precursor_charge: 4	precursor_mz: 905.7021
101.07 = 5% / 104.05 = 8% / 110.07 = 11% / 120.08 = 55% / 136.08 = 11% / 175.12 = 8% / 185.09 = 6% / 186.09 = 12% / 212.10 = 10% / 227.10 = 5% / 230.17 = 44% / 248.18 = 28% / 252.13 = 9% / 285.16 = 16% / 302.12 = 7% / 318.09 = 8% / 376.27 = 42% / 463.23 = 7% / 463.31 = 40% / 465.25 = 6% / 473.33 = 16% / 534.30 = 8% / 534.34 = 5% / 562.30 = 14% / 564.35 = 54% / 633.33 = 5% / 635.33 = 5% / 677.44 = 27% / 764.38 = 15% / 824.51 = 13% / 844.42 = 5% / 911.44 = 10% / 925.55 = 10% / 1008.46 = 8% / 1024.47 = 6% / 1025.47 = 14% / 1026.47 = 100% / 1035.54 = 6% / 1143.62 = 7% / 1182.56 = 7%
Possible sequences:
* [+229.1629]-FGNSEFDPPGPNVATTTVSDDVSMTFITSK[+229.1629] 90%
Formula: C154[13C]8H249N35[15N]2O54S
Precursor mass error: -0.3 ppm
Matched intensity: 75%
Bond coverage: 11 of 29
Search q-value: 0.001
What each peak is:
104.05 → M immonium
120.08 → F immonium
212.10 → int PN
230.17 → tag ion
252.13 → int PPG
285.16 → int NVA
318.09 → int SDD
376.27 → y_1+
463.23 → int PPGPN
463.31 → y_2+
465.25 → int PGPNV
562.30 → int PPGPNV
564.35 → y_3+
635.33 → b_4+
677.44 → y_4+
764.38 → b_5+
824.51 → y_5+
911.44 → b_6+
925.55 → y_6+
1008.46 → b_7-H2O+
1026.47 → b_7+
1143.62 → y_8+

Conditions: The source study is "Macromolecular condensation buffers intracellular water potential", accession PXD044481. Material from Mus musculus was analysed. Sample details: material: primary lung fibroblasts; tmt channels: control, hypoosmotic, hyperosmotic, low temperature, high temperature (duplicates) mixed in one run. Peptides were produced with trypsin as the protease. Precursors were fragmented using HCD; instrument: Q Exactive.